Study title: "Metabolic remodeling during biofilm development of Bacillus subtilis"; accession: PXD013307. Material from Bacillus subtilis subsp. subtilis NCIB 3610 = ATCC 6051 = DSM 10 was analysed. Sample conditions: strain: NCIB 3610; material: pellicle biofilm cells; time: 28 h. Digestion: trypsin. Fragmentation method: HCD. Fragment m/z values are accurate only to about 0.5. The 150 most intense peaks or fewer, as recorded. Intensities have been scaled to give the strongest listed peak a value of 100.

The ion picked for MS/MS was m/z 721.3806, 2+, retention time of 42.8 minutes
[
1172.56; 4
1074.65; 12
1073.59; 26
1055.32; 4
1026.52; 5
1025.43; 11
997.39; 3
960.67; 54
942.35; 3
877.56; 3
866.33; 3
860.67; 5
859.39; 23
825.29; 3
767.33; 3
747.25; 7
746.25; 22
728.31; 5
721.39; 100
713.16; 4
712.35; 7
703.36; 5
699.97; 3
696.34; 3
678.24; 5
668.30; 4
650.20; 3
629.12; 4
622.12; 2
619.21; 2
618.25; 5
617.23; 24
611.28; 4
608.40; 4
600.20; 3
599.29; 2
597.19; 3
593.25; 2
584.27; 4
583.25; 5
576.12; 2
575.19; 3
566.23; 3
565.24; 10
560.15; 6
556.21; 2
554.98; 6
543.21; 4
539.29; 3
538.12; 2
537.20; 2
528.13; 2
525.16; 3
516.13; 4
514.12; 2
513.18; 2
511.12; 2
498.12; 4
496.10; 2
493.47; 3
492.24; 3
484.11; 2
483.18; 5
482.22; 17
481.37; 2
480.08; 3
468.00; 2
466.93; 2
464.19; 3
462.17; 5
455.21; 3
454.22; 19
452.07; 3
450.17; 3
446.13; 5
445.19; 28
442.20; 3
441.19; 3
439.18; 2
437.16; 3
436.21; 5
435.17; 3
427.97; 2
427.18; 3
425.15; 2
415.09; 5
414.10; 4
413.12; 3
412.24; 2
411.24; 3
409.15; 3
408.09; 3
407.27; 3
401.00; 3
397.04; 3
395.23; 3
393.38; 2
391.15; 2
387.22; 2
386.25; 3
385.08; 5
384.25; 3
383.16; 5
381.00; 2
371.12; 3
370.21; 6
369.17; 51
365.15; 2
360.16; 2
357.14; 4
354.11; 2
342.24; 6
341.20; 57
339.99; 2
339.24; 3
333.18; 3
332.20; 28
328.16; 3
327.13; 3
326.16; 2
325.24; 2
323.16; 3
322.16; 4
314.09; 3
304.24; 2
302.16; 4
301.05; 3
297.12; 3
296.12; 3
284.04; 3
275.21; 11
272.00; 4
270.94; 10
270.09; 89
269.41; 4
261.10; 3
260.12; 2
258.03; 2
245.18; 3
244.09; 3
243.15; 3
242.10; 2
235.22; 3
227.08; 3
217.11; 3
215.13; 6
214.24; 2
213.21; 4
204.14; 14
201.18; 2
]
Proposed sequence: PGDVLTLEGDLGAGK, 0.99
Molecular formula: C62H104N16O23; Explained intensity: 52%; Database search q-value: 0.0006; Protein match: tRNA threonylcarbamoyladenosine biosynthesis protein TsaE (tsaE, O05515); Species: Bacillus subtilis; Neutral mass: 1440.747 Da
Peak identities: y2 (204.14); a3 (242.10); b3 (270.09); y3 (275.21); y4 (332.20); a4 (341.20); b4 (369.17); b4 isotope (370.21); y5 (445.19); y5 isotope (446.13); a5 (454.22); b5 (482.22); b5 isotope (483.18); b6-18 (565.24); b6-18 isotope (566.23); b6 (583.25); y7-18 (599.29); y7 (617.23); y7 isotope (618.25); b7 (696.34); y8-18 (728.31); y8 (746.25); y8 isotope (747.25); y9 (859.39); y10 (960.67); b10 (997.39); y11 (1073.59); y11 isotope (1074.65)